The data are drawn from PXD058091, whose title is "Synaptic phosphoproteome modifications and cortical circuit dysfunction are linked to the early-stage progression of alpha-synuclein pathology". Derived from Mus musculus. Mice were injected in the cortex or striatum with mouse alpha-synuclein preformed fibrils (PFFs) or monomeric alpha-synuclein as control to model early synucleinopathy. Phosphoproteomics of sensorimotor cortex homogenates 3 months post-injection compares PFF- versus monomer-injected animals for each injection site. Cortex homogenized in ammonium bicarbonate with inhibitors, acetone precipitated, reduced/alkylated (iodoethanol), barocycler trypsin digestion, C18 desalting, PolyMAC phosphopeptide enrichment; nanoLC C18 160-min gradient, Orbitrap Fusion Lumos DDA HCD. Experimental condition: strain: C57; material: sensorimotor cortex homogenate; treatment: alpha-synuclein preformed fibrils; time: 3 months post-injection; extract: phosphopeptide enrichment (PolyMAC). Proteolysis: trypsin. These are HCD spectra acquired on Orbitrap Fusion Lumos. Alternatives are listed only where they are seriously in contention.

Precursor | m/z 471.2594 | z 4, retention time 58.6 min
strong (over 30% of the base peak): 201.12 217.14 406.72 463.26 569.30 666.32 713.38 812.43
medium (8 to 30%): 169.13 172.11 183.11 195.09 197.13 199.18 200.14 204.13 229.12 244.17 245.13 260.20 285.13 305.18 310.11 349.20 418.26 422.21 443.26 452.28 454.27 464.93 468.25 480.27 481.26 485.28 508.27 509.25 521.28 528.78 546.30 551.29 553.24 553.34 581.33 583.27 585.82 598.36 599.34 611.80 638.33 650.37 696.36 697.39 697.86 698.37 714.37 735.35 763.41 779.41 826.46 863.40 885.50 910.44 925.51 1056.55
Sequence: DLKLENLMLDKDGHIK
Certainty: favoured, 80%
Next best: DIKLENLMLDKDGHIK [outside chance, 20%]
The sequence fits with Ile and with Leu.
Observed mass: 1881.008 Da
Peak annotations (first sequence): 195.09 internal GH, 201.12 a2, 217.14 internal LM-CO, 229.12 b2, 245.13 internal LM, 260.20 y2, 310.11 internal DGH, 349.20 y6 2+, 406.72 y7 2+, 452.28 b4-H2O, 454.27 y4, 463.26 y8 2+, 485.28 internal KLEN, 528.78 y9 2+, 551.29 y5-H2O, 569.30 y5, 581.33 b5-H2O, 599.34 b5, 696.36 b6-NH3, 697.39 y6, 697.86 y12-H2O 2+, 713.38 b6, 763.41 y13 2+, 812.43 y7, 826.46 b7, 925.51 y8, 1056.55 y9